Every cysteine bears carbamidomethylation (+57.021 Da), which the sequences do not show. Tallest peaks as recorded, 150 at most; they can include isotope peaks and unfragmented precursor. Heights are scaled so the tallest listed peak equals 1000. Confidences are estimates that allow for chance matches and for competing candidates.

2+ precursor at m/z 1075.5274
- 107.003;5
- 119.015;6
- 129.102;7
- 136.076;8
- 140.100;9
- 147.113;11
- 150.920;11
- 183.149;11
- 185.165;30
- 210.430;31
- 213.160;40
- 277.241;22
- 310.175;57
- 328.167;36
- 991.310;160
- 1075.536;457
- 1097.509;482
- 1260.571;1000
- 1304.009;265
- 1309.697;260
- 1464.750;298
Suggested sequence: VLAPTFNFYGTDDQSAIYK (0.90)
Molecular formula: C100H144N22O31 | Mass error: +1.6 ppm | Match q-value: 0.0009 | Stretches of unproven order: V1-L2, A3-F8, G10-I17
Annotated peaks: 147.113 y1, 310.175 y2, 1097.509 y10, 1260.571 y11, 213.160 b2, 129.102 y1-H2O, 185.165 a2, 136.076 immonium Y

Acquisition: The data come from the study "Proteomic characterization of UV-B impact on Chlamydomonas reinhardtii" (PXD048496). The origin of the sample is Chlamydomonas reinhardtii. The protease here was trypsin. The instrument used was Q Exactive HF.